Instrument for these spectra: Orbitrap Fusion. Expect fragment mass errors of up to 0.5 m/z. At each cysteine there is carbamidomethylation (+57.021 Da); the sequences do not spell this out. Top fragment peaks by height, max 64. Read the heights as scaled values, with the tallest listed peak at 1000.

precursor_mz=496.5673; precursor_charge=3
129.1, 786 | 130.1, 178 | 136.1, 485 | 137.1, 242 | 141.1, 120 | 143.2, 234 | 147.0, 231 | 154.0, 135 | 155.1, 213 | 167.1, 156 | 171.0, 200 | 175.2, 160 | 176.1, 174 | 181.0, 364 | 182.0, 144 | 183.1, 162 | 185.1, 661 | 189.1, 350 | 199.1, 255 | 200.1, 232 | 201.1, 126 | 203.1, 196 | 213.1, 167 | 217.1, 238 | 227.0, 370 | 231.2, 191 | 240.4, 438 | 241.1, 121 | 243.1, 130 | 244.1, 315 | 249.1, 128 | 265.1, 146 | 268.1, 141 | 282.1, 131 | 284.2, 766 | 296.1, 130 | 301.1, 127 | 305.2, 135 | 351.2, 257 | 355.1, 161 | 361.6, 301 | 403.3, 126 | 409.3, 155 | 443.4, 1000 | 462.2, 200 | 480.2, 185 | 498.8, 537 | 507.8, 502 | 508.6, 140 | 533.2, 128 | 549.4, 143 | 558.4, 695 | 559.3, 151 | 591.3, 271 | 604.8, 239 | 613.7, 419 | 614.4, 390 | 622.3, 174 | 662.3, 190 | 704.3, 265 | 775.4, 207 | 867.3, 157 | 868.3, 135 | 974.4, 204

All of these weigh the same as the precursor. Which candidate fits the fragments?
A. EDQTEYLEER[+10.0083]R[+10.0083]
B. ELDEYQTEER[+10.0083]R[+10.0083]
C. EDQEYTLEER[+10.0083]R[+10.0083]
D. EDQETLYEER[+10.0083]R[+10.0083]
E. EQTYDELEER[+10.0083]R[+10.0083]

Select A (EDQTEYLEER[+10.0083]R[+10.0083]). A count of matched b and y ions gives 11 for A, 7 for B, 9 for C, 9 for D and 7 for E.

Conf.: confident, 99%
Annotation:
  136.1 immonium Y
  176.1 y(2)^2
  185.1 y(1)
  217.1 a(2)
  227.0 b(2)-H2O
  305.2 y(4)^2
  351.2 y(2)
  355.1 b(3)-H2O
  361.6 y(5)^2
  443.4 y(6)^2
  462.2 y(3)-H2O
  480.2 y(3)
  507.8 y(7)^2
  558.4 y(8)^2
  591.3 y(4)-H2O
  622.3 y(9)^2